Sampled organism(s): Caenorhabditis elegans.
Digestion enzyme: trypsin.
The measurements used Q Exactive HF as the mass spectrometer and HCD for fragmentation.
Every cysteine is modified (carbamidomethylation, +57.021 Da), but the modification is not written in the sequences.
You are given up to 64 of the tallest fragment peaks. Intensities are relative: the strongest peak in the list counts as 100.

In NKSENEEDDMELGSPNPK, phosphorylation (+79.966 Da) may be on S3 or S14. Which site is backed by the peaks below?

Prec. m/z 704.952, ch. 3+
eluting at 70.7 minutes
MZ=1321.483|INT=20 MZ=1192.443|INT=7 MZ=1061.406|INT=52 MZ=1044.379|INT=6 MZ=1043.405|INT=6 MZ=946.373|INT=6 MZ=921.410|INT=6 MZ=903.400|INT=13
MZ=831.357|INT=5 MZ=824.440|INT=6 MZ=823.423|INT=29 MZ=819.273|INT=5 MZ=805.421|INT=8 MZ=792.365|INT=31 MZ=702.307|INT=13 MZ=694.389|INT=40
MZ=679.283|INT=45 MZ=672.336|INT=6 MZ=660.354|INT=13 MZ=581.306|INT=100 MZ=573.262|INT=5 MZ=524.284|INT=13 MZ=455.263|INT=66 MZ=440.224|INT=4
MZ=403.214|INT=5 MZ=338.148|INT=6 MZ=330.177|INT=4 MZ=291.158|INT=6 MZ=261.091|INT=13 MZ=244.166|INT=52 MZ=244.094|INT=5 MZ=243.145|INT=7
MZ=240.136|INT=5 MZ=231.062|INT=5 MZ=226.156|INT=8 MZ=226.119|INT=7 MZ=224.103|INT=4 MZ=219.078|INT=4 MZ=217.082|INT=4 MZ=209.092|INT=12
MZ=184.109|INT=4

Ion evidence (y6 at 679.283, y7 at 792.365 and b9 at 1061.406) fits S14, not S3. The modification is placed on S14, which gives NKSENEEDDMELGS(+79.97)PNPK.

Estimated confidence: very strong
Annotated peaks:
y2: 244.17
y4: 455.26
y6: 679.28
y7: 792.37
y8: 921.41
b2: 243.15
b3: 330.18
b5: 573.26
b6: 702.31
b7: 831.36
b8: 946.37
b9: 1061.41
b10: 1192.44
b11: 1321.48
y2-H2O: 226.16
y5-H3PO4: 524.28
y6-H3PO4: 581.31
y6-H3PO4++: 291.16
y7-H3PO4: 694.39
y8-H3PO4: 823.42
y8-H2O: 903.40
b2-NH3: 226.12
b9-H2O: 1043.41
b9-NH3: 1044.38
int. SE: 217.08
int. DD: 231.06
int. EN: 244.09
int. ME: 261.09